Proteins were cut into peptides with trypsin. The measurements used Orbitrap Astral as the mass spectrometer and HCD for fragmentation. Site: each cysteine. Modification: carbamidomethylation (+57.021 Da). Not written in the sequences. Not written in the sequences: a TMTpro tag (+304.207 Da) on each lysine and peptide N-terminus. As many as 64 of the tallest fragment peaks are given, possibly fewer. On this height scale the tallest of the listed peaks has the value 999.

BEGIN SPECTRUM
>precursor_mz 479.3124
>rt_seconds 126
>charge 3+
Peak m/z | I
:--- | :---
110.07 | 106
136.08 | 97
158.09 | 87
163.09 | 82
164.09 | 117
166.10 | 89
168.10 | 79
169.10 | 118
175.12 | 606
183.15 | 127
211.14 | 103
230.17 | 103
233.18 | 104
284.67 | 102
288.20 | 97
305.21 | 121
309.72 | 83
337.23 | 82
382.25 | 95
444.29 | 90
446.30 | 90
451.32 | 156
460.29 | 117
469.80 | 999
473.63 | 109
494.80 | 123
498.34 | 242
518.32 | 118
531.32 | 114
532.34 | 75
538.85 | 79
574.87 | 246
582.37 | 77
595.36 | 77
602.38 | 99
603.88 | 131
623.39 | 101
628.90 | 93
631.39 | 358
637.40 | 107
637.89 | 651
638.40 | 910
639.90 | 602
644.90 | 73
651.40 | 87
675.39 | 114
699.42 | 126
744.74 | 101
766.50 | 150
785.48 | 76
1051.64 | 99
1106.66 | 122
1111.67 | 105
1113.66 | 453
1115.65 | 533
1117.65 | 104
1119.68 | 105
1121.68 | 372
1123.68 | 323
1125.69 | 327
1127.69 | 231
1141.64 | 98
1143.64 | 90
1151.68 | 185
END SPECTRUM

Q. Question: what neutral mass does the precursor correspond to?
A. Computed: 1434.915 Da. Method: (m/z − 1.00728) × 3.

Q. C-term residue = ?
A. It is arginine (R).

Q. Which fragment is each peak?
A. 175.12 [y1 +R]; 288.20 [y2 +I]; 498.34 [y4 +PI]; 699.42 [y6 +SN]; 469.80 [b3^2 +KSN]; 518.32 [b4^2 +P]; 574.87 [b5^2 +I]; 158.09 [y1-NH3]; 595.36 [y5-NH3]; 473.63 [precursor-NH3^3]; 305.21 [tag ion]

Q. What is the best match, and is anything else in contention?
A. KSNPIIR
How sure: probable, 95%

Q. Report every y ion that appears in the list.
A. y1, y2, y4 and y6.